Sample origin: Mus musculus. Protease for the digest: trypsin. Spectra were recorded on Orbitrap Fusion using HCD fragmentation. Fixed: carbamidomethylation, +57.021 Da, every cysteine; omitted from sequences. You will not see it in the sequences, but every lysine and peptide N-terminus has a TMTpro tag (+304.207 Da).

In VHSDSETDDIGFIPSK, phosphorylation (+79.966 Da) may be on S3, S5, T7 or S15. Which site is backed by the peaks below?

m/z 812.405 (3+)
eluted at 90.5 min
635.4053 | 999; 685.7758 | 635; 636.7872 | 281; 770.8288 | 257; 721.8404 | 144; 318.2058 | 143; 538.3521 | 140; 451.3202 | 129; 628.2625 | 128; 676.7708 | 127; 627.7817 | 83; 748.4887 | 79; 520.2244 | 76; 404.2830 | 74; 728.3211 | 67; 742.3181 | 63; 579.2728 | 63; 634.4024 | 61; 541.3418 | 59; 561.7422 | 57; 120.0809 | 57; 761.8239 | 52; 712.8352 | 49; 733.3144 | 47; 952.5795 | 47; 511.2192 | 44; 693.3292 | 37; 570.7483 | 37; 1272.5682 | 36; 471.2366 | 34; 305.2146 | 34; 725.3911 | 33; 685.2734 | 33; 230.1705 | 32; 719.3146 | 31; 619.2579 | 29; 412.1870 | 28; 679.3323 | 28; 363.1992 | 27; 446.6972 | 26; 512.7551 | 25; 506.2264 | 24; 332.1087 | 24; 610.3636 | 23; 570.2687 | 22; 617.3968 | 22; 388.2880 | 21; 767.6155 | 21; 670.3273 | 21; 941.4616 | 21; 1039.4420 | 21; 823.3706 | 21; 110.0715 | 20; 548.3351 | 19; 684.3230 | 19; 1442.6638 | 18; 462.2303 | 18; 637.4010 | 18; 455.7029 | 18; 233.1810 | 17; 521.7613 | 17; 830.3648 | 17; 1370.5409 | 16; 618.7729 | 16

Modification at S3 explains b4^2 at 412.1870 and b4 at 823.3706; modification at S5 does not. Localization to S3 is in line with b4^2 at 412.1870, b6^2 at 520.2244 and b6 at 1039.4420; localization to T7 is not. A modification at S3 accounts for y3 at 635.4053, b9^2 at 685.7758 and b11^2 at 770.8288, whereas one at S15 does not. It sits on S3: VHS[+79.9663]DSETDDIGFIPSK.

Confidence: confident
Peaks accounted for: 110.0715: immonium H; 120.0809: immonium F; 305.2146: whole tag; 318.2058: y3^2; 332.1087: internal DSE; 363.1992: b4-98^2; 404.2830: b1; 412.1870: b4^2; 446.6972: b5-18^2; 451.3202: y1; 455.7029: b5^2; 471.2366: b6-98^2; 511.2192: b6-18^2; 520.2244: b6^2; 521.7613: b7-98^2; 538.3521: y2; 541.3418: b2; 561.7422: b7-18^2; 570.7483: b7^2; 579.2728: b8-98^2; 610.3636: b3-98; 617.3968: y3-18; 619.2579: b8-18^2; 628.2625: b8^2; 635.4053: y3; 636.7872: b9-98^2; 676.7708: b9-18^2; 685.7758: b9^2; 693.3292: b10-98^2; 721.8404: b11-98^2; 725.3911: b4-98; 733.3144: b10-18^2; 742.3181: b10^2; 748.4887: y4; 761.8239: b11-18^2; 770.8288: b11^2; 823.3706: b4; 941.4616: b6-98; 952.5795: y6; 1039.4420: b6; 1272.5682: b9-98; 1370.5409: b9; 1442.6638: b11-98